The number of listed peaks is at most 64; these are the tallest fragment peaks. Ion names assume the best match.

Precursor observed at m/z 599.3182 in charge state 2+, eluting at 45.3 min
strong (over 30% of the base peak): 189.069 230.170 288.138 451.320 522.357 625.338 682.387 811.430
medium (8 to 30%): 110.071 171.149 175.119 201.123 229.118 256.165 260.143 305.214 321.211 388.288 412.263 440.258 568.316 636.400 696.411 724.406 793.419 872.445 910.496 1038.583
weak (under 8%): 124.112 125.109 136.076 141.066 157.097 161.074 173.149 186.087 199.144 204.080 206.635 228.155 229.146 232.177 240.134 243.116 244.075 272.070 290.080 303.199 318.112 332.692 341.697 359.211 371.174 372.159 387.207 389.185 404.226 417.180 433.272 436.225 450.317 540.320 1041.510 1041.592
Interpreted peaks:
y1+ +K(+304.21): 451.320
y2+ +A: 522.357
y3+ +C(+57.02): 682.387
y4+ +E: 811.430
y5+ +V: 910.496
b2+ +MG: 189.069
b3+ +V: 288.138
b4+ +V: 387.207
y4-H2O+: 793.419
a2+: 161.074
a3+: 260.143
a4+: 359.211
internal GV: 157.097
internal VV-CO: 171.149
internal VV: 199.144
internal VE-CO: 201.123
internal VE: 229.118
internal GVV: 256.165
internal EC(+57.02)-H2O: 272.070
internal EC(+57.02): 290.080
tag ion: 305.214
Call: MGVVEC(+57.02)AK(+304.21)
Reliability: 0.99
Modifications: carbamidomethylation on C6 and a TMTpro tag on K8
Chemical formula: C44[13C]7H89N11[15N]2O15S2
Share of listed intensity explained: 58%
Bonds covered: 6 of 7
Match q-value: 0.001
Source protein: Proliferation-associated protein 2G4 (Pa2g4, P50580)
Protein positions: 291-298
Order taken from the database: M1-G2

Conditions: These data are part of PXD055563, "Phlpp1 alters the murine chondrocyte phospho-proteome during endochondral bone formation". The sample originates from Mus musculus. The sample: material: chondrocytes; extract: total protein (unenriched); fraction: 07. The peptides result from digestion with trypsin. The spectra were recorded on Orbitrap Fusion Lumos.